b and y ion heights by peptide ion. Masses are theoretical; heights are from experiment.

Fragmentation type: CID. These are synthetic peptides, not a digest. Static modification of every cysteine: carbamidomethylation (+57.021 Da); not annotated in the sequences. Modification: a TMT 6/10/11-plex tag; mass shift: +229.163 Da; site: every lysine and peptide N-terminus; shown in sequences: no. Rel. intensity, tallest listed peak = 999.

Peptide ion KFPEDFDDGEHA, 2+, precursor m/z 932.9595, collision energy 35
395.654	20	y7²⁺
413.178	160	y4
528.205	130	y5
587.428	210	b1
611.847	20	b6²⁺
643.232	50	y6
669.361	240	b7²⁺
726.874	649	b8²⁺
734.497	180	b2
755.385	70	b9²⁺
790.300	320	y7
819.906	639	b10²⁺
831.549	20	b3
888.436	999	b11²⁺
905.327	80	y8
960.592	100	b4
1075.619	599	b5
1131.422	140	y10
1222.687	50	b6
1278.491	90	y11
1337.714	280	b7
1452.741	340	b8
1509.763	30	b9
1638.805	190	b10

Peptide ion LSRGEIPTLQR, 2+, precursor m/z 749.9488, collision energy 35
303.178	30	y2
343.254	50	b1
386.729	20	b5²⁺
416.262	10	y3
428.748	20	y7²⁺
430.286	30	b2
443.271	50	b6²⁺
457.259	20	y8²⁺
491.798	50	b7²⁺
517.309	20	y4
535.309	40	y9²⁺
542.322	30	b8²⁺
578.825	80	y10²⁺
586.387	150	b3
598.864	70	b9²⁺
614.362	150	y5
643.409	80	b4
662.893	270	b10²⁺
727.446	999	y6
772.451	410	b5
856.489	30	y7
885.536	170	b6
913.510	200	y8
982.588	20	b7
1083.636	40	b8
1196.720	80	b9
1324.779	400	b10

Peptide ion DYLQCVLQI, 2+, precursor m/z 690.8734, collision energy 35
260.160	195	y2
373.245	195	y3
472.313	73	y4
508.260	24	b2
621.345	146	b3
632.344	171	y5
749.403	292	b4
760.402	73	y6
909.434	195	b5
1008.502	999	b6
1121.586	682	b7

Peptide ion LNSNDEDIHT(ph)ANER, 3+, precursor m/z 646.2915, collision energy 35
245.124	20	y4²⁺
304.162	60	y2
343.254	60	b1
404.161	559	y6²⁺
418.204	170	y3
457.297	130	b2
460.703	649	y7²⁺
489.242	370	y4
518.216	160	y8²⁺
544.329	90	b3
582.738	629	y9²⁺
634.309	559	b9²⁺
640.251	60	y10²⁺
658.372	100	b4
670.256	160	y5
697.273	10	y11²⁺
724.816	70	b10²⁺
740.789	20	y12²⁺
760.335	30	b11²⁺
773.399	669	b5
797.810	30	y13²⁺
807.315	200	y6
817.356	200	b12²⁺
881.878	290	b13²⁺
902.442	170	b6
920.399	60	y7
1017.469	999	b7
1035.426	40	y8
1130.553	450	b8

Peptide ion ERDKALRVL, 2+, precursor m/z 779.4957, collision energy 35
359.213	50	b1
387.271	20	y3
464.829	70	y6²⁺
500.355	30	y4
515.314	100	b2
522.342	30	y7²⁺
529.822	10	b5²⁺
571.393	50	y5
586.364	70	b6²⁺
600.393	470	y8²⁺
630.341	729	b3
664.414	719	b7²⁺
713.948	470	b8²⁺
928.651	999	y6
987.599	30	b4
1043.677	160	y7
1058.636	20	b5
1171.720	30	b6
1199.779	30	y8

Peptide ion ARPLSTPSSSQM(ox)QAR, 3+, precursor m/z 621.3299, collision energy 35
428.266	333	b6²⁺
504.232	333	y9²⁺
607.341	999	b10²⁺
671.370	333	b11²⁺